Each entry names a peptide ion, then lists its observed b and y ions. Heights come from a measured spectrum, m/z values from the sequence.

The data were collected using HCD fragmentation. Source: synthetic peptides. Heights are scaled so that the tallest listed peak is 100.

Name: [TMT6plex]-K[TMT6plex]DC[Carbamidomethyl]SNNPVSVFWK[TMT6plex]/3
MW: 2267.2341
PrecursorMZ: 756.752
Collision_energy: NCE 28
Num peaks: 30
281.681 1 y2++
294.218 2 b1++
351.731 23 b2++
355.215 3 y3++
376.276 27 y1+
431.746 2 b3++
475.263 2 b4++
532.284 12 b5++
546.326 10 y7++
562.355 41 y2+
587.428 1 b1+
589.305 87 b6++
603.348 2 y8++
637.832 34 b7++
687.366 100 b8++
702.455 3 b2+
709.423 58 y3+
730.882 48 b9++
780.416 28 b10++
808.492 21 y4+
853.950 27 b11++
895.524 53 y5+
946.990 4 b12++
994.592 6 y6+
1063.561 5 b5+
1091.645 14 y7+
1177.604 9 b6+
1205.688 2 y8+
1373.725 1 b8+
1566.794 1 y11+

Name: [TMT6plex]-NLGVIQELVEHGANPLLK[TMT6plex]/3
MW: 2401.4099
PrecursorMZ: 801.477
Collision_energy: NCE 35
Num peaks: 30
344.213 15 b1+
350.252 2 y4++
376.276 84 y1+
457.297 11 b2+
489.360 41 y2+
514.319 14 b3+
539.832 27 y8++
602.444 11 y3+
613.387 65 b4+
699.497 100 y4+
710.430 4 y11++
726.471 46 b5+
731.417 19 b11++
759.927 26 b12++
795.446 28 b13++
813.540 35 y5+
838.980 4 y13++
852.468 32 b14++
854.530 25 b6+
884.577 19 y6+
941.598 71 y7+
957.536 8 b16++
983.572 63 b7+
1014.078 4 b17++
1078.657 21 y8+
1096.656 40 b8+
1195.725 27 b9+
1207.700 12 y9+
1306.768 6 y10+
1324.767 43 b10+

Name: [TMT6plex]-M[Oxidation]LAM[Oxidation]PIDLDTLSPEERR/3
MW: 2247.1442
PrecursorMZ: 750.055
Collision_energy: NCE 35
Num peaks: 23
166.114 25 y2++
175.119 52 y1+
230.635 20 y3++
331.220 27 y2+
343.683 20 y5++
377.206 11 b1+
387.199 20 y6++
443.741 7 y7++
460.263 9 y3+
490.290 14 b2+
494.265 100 y8++
551.778 5 y9++
561.327 32 b3+
608.320 71 y10++
686.358 25 y5+
708.362 34 b4+
770.902 25 y13++
773.390 18 y6+
886.474 9 y7+
987.522 16 y8+
1102.549 7 y9+
1215.633 9 y10+
1330.660 9 y11+

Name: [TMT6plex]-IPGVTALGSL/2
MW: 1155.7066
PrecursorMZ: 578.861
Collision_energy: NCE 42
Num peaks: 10
132.102 23 y1+
219.134 22 y2+
276.155 4 y3+
343.254 100 b1+
497.328 51 b3+
596.397 46 b4+
697.445 50 b5+
768.482 56 b6+
881.566 5 b7+
938.587 3 b8+

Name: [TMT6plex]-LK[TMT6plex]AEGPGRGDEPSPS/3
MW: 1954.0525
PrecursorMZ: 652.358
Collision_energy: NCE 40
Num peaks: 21
203.103 100 y2+
290.135 5 y3+
343.254 9 b1+
350.760 9 b2++
386.278 6 b3++
387.187 4 y4+
450.800 19 b4++
479.310 9 b5++
634.398 3 b8++
662.909 2 b9++
700.512 2 b2+
720.422 28 b10++
784.943 13 b11++
806.910 4 y14++
833.470 4 b12++
876.986 11 b13++
957.613 1 b5+
998.454 2 y10+
1055.475 6 y11+
1184.518 2 y12+
1255.555 2 y13+

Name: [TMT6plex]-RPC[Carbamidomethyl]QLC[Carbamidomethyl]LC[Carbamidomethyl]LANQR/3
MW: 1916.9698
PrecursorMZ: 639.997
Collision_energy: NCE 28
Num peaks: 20
175.119 90 y1+
322.181 20 b3++
381.190 18 y6++
386.210 31 b4++
386.271 17 b1+
417.220 25 y3+
442.752 52 b5++
488.258 64 y4+
522.768 96 b6++
579.310 65 b7++
601.342 55 y5+
659.325 98 b8++
715.867 76 b9++
751.386 63 b10++
761.372 100 y6+
808.407 40 b11++
872.436 40 b12++
874.456 64 y7+
1034.487 36 y8+
1147.571 14 y9+

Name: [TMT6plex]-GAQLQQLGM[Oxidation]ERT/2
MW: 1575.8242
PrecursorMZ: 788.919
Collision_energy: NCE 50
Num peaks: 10
120.066 2 y1+
276.167 16 y2+
287.192 34 b1+
358.229 48 b2+
405.209 10 y3+
486.287 100 b3+
599.371 31 b4+
727.430 22 b5+
855.489 8 b6+
1025.594 1 b8+

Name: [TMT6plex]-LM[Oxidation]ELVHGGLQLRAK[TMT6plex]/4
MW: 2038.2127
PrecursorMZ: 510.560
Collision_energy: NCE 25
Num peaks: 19
343.254 1 b1+
376.276 3 y1+
403.586 100 y9+++
436.608 10 y10+++
447.313 4 y2+
474.303 17 y11+++
479.324 1 y6++
484.775 22 b6++
507.835 8 y7++
513.286 4 b7++
531.643 1 b12+++
536.345 80 y8++
598.339 2 b9++
604.875 64 y9++
619.332 19 b3+
654.409 13 y10++
662.368 2 b10++
732.416 16 b4+
831.485 23 b5+

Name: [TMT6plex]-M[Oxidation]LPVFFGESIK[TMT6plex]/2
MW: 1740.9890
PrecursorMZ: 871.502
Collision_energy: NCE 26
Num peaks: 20
376.276 35 y1+
377.206 38 b1+
489.360 5 y2+
490.290 78 b2+
576.392 27 y3+
587.342 3 b3+
626.861 6 y9++
683.403 10 y10++
686.411 17 b4+
705.434 3 y4+
762.456 27 y5+
833.479 15 b5+
909.524 21 y6+
980.548 16 b6+
1037.569 3 b7+
1056.593 21 y7+
1155.661 2 y8+
1166.612 14 b8+
1252.714 100 y9+
1365.798 24 y10+

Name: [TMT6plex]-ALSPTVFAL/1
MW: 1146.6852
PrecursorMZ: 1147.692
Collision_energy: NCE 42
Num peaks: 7
203.139 1 y2+
301.207 100 b1+
414.291 52 b2+
501.323 43 b3+
598.376 2 b4+
699.424 15 b5+
798.492 2 b6+

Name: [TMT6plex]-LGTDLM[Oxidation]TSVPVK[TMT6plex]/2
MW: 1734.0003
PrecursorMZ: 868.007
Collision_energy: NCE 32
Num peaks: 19
343.254 16 b1+
376.276 34 y1+
400.276 6 b2+
475.344 2 y2+
501.323 6 b3+
572.397 100 y3+
616.350 46 b4+
671.465 8 y4+
729.434 12 b5+
758.497 12 y5+
876.470 4 b6+
977.518 3 b7+
1006.580 2 y7+
1064.550 7 b8+
1119.665 6 y8+
1163.618 13 b9+
1234.691 1 y9+
1359.739 3 b11+
1392.761 2 y11+

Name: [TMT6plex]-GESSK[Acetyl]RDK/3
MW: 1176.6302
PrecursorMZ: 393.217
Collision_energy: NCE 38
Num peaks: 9
147.113 29 y1+
287.192 79 b1+
416.234 100 b2+
418.241 26 y3+
503.266 35 b3+
516.270 17 b7++
588.346 25 y4+
675.378 17 y5+
762.410 21 y6+